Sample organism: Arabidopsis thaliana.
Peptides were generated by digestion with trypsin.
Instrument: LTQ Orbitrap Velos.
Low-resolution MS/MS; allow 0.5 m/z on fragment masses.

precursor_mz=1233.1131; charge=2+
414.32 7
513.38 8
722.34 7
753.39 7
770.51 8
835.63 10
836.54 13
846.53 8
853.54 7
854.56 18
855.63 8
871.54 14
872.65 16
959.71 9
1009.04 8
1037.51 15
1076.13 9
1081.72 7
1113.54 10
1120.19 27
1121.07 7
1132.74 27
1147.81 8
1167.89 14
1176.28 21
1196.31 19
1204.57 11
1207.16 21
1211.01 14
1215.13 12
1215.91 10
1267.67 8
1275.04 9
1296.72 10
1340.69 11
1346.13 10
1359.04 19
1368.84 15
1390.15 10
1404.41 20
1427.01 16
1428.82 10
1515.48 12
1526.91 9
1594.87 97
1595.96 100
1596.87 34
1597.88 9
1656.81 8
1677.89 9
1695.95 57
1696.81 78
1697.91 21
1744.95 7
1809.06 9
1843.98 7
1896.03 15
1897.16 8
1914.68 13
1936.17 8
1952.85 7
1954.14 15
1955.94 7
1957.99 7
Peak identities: 722.34 y6+ | 835.63 y7+ +L | 1037.51 y9+ +SD | 1267.67 y11+ +TE | 1368.84 y12+ +T | 1594.87 y14+ +PE | 1695.95 y15+ +T | 1809.06 y16+ +L | 1896.03 y17+ +S | 1176.28 y21++ | 414.32 b3+ +NLW | 513.38 b4+ +V | 770.51 b7+ +GSL | 871.54 b8+ +T | 1428.82 b13+ | 1677.89 y15-H2O+ | 753.39 b7-NH3+ | 853.54 b8-H2O+ | 854.56 b8-NH3+ | 1955.94 b18-H2O+ | 855.63 b8-NH3+ 13C | 1595.96 y14+ 13C | 1897.16 y17+ 13C
Possible peptides:
- NLWVGSLTPETTESDLTELFGR - very strong, 99%
Modifications: none; Formula: C109H169N27O38; Intensity explained: 44%; Measured neutral mass: 2464.212 Da